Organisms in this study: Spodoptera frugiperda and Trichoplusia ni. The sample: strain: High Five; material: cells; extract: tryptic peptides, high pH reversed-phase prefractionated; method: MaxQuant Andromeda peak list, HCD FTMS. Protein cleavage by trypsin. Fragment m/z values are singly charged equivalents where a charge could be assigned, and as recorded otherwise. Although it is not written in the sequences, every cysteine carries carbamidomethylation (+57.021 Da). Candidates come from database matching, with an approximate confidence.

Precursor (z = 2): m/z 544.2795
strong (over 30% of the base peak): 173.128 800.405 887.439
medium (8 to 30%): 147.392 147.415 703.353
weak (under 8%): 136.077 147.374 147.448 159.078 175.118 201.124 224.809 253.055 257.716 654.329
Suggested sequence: TVSPYEHVR - probable
Modifications: none; Formula: C48H74N14O15; Theoretical neutral mass: 1086.5458 Da; Error: -1.2 ppm; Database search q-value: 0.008; Order taken from the database: T1-V2, Y5-V8
Matched peaks:
175.118: y1
703.353: y5
800.405: y6
887.439: y7
201.124: b2
173.128: a2
136.077: imm(Y)